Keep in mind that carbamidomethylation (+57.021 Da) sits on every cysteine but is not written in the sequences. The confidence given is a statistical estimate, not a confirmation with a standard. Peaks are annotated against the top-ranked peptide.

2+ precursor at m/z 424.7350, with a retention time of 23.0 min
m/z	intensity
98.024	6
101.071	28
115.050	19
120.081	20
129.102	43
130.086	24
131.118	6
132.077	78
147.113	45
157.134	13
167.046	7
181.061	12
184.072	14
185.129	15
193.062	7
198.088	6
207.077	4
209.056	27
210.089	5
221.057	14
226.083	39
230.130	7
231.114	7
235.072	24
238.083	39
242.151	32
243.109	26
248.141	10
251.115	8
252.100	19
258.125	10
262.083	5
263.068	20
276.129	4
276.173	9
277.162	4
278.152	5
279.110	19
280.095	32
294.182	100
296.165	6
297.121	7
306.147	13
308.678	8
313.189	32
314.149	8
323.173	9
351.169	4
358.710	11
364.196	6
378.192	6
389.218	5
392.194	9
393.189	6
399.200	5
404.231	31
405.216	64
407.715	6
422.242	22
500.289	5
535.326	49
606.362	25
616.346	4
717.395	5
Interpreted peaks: 147.113: y1, 294.182: y2, 422.242: y3, 535.326: y4, 606.362: y5, 243.109: b2, 314.149: b3, 129.102: y1-H2O, 130.086: y1-NH3, 276.173: y2-H2O, 404.231: y3-H2O, 405.216: y3-NH3, 717.395: y6-NH3, 226.083: b2-NH3, 297.121: b3-NH3, 313.189: int. QAL, 389.218: int. LQF, 101.071: imm. Q, 120.081: imm. F
Suggested sequence: NQALQFK
Match probability: 0.99
Mods: none; Elemental formula: C38H61N11O11; Intensity explained: 50%; Taxon: Fusobacterium nucleatum; Observed mass: 847.455 Da

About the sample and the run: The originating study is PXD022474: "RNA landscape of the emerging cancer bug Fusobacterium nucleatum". The sample is from Fusobacterium nucleatum subsp. nucleatum ATCC 23726. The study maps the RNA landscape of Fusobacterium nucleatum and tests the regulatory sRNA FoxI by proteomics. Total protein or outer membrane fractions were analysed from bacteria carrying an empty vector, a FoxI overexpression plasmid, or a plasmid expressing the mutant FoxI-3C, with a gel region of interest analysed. Sample details: strain: ATCC 23726. Digestion was done with trypsin. Mass spectrometer Orbitrap Fusion, fragmentation HCD.